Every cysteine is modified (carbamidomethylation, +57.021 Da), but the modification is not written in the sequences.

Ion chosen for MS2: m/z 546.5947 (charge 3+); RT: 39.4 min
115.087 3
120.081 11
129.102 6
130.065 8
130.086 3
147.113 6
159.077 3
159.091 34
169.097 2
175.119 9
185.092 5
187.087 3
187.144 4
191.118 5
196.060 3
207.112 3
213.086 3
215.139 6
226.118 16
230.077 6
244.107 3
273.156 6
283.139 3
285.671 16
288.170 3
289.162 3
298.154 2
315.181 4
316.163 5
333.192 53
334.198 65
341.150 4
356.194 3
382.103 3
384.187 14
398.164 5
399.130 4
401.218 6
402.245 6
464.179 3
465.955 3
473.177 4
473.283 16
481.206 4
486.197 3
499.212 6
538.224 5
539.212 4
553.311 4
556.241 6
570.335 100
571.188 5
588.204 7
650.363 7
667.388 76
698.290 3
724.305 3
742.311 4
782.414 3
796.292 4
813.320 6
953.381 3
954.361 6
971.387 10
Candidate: TGPQN[Deamidated]GWNDPPALNR (95%)
Calculated mass: 1636.7594 Da | Precursor mass error: +1.8 ppm | Intensity explained: 72%
Assignments: 570.335 y5, 667.388 y6, 334.198 y6++, 159.091 W immonium, 473.283 y4, 285.671 y5++, 226.118 internal PQ, 384.187 b4, 971.387 b9, 175.119 y1, 650.363 y6-NH3, 499.212 b5, 402.245 y3, 556.241 b6, 230.077 internal ND, 954.361 b9-NH3, 538.224 b6-H2O, 185.092 internal DP-CO, 398.164 internal GPQN[Deamidated], 553.311 y5-NH3, 742.311 b7, 539.212 b6-NH3, 481.206 b5-H2O, 473.177 internal N[Deamidated]GWN, 356.194 a4, 724.305 b7-H2O, 283.139 internal GPQ, 159.077 b2, 213.086 internal DP, 782.414 y7, 953.381 b9-H2O, 244.107 internal GW, 289.162 y2, 698.290 internal PQN[Deamidated]GWN, 169.097 internal PA

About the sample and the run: Sample source (organism): Homo sapiens. The sample was digested using trypsin. The technique used to fragment the peptides was HCD.